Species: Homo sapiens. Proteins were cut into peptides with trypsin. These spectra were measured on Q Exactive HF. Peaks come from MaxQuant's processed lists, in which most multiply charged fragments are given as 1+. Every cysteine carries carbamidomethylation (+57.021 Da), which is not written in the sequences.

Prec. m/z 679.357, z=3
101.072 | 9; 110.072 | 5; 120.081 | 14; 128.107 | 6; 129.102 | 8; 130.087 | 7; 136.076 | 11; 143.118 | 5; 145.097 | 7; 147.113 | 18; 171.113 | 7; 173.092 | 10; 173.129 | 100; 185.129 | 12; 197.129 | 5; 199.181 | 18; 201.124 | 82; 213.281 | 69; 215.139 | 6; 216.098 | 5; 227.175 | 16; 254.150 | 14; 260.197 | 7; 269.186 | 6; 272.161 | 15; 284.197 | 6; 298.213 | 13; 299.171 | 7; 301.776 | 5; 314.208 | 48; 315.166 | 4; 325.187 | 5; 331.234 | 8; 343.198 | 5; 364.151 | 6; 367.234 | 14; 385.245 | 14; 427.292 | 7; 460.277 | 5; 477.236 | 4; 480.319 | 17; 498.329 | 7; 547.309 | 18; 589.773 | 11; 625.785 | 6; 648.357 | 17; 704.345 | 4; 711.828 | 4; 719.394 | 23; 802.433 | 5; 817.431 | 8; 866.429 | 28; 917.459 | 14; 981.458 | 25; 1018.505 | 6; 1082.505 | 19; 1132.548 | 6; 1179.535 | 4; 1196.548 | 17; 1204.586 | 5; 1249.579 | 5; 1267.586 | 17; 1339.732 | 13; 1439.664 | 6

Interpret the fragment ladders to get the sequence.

Since the precursor at m/z 679.357 has charge 3+, its neutral mass is 2035.049 Da.

y series read C-terminus first; origin at water plus a proton (19.018):
y1 147.113: +128.095 = K
y2 260.197: +113.084 = L/I
y3 331.234: +71.037 = A
y4 460.277: +129.043 = E
y5 547.309: +87.032 = S
y6 648.357: +101.048 = T
y7 719.394: +71.037 = A
y8 866.429: +147.035 = M(+15.99)
y9 981.458: +115.029 = D
y10 1082.505: +101.047 = T
y11 1196.548: +114.043 = N
y12 1267.586: +71.038 = A
y14 1439.664: +172.078 = a gap (could be A + T, in either order)
Final y -> MH+: 596.39 = unidentified residues

Take a proton (1.007) as the start and read the b series from the N-terminus:
b2 201.124: +200.117 = a gap (could be L/I + S, or T + V, in either order)
b3 314.208: +113.084 = L/I
b4 427.292: +113.084 = L/I
b5 498.329: +71.037 = A

b 498.329 plus y 1439.664 differs from the neutral mass plus two protons by 99.07 = V

These singly charged ions give only part of the sequence: [200.117 Da]LLAV[172.078 Da]ANTDM(ox)ATSEALK. Each L may be isoleucine.

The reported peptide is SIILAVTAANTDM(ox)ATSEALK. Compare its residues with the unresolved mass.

Gap 200.117 -> SI (200.116)
Gap 172.078 -> TA (172.085)
Peptide mass: 2035.051 Da (calculated).

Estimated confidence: 0.99
Peak assignments:
173.13 → a2
201.12 → b2
314.21 → b3
866.43 → y8
981.46 → y9
719.39 → y7
1082.51 → y10
199.18 → internal-II-28
547.31 → y5
147.11 → y1
1196.55 → y11
648.36 → y6
1267.59 → y12
480.32 → b5-18
227.18 → internal-II
272.16 → internal-AVT
254.15 → internal-AVT-18
917.46 → y9-64
385.25 → internal-LAVT
298.21 → internal-ILA
185.13 → internal-LA
589.77 → y11-18^2+
173.09 → internal-TA
129.10 → y1-18
331.23 → y3
260.20 → y2
130.09 → y1-17
498.33 → b5
427.29 → b4
145.10 → internal-TA-28
171.11 → internal-AV
284.20 → internal-LAV
1132.55 → y11-64
625.79 → y12-17^2+
1018.51 → y10-64
1439.66 → y14
143.12 → internal-AV-28
802.43 → y8-64
216.10 → internal-NT
343.20 → internal-AVTA
1249.58 → y12-18
460.28 → y4
711.83 → y14-17^2+